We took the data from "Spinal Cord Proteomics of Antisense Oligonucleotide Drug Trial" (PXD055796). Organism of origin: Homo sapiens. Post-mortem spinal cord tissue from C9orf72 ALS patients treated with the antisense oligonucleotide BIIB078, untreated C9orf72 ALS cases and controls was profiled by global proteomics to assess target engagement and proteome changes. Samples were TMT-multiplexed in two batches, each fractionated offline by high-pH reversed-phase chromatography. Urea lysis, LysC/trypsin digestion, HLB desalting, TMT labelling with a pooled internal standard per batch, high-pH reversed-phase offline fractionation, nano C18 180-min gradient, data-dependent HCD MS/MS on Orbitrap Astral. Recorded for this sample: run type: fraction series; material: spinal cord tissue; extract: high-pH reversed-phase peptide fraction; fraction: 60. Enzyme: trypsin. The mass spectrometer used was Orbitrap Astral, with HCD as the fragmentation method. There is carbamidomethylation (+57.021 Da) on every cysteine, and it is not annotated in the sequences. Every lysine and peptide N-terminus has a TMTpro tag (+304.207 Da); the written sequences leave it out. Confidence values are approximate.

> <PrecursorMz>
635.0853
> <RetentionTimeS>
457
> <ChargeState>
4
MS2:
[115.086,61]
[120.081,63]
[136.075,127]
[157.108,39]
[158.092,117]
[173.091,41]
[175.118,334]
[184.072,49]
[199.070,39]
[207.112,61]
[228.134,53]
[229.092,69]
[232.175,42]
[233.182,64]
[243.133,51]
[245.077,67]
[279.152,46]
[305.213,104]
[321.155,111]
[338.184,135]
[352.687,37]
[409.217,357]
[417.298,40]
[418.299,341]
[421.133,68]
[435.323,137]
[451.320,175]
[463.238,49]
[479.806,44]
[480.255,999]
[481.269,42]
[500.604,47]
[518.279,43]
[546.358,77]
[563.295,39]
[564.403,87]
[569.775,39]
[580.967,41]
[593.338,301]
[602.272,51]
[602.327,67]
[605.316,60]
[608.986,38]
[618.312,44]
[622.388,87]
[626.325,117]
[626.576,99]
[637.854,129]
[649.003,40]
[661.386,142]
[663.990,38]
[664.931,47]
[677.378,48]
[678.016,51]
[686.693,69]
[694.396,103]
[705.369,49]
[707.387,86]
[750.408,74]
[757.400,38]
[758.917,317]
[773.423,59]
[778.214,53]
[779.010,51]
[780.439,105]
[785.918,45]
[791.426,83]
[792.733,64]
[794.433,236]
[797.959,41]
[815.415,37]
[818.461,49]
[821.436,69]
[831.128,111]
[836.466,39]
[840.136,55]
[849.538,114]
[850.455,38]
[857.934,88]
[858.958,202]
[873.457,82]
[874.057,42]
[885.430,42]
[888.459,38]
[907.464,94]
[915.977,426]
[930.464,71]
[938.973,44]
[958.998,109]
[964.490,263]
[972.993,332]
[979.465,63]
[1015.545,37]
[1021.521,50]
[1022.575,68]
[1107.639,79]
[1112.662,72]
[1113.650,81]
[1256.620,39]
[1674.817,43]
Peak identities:
| m/z | ion |
|---|---|
| 175.118 | y1 |
| 338.184 | y2 |
| 409.217 | y3 |
| 480.255 | y4 |
| 593.338 | y5 |
| 707.387 | y6 |
| 821.436 | y7 |
| 1021.521 | y9 |
| 938.973 | y16 2+ |
| 626.325 | y16 3+ |
| 418.299 | b1 |
| 546.358 | b2 |
| 661.386 | b3 |
| 637.854 | b8 2+ |
| 694.396 | b9 2+ |
| 758.917 | b10 2+ |
| 794.433 | b11 2+ |
| 858.958 | b12 2+ |
| 915.977 | b13 2+ |
| 972.993 | b14 2+ |
| 157.108 | y1-H2O |
| 158.092 | y1-NH3 |
| 321.155 | y2-NH3 |
| 463.238 | y4-NH3 |
| 815.415 | y14-NH3 2+ |
| 930.464 | y16-NH3 2+ |
| 873.457 | b5-H2O |
| 750.408 | b10-NH3 2+ |
| 785.918 | b11-NH3 2+ |
| 850.455 | b12-NH3 2+ |
| 907.464 | b13-NH3 2+ |
| 964.490 | b14-NH3 2+ |
| 228.134 | internal NL |
| 229.092 | internal NN |
| 243.133 | internal LE |
| 245.077 | internal DE |
| 136.075 | immonium Y |
| 305.213 | tag ion |
Best match: LQDETNLRLEAENNLAAYR [99%]
Elemental formula: C102[13C]7H178N30[15N]2O37
Calculated mass: 2536.3206 Da
Precursor error: -3.4 ppm
Organism: Homo sapiens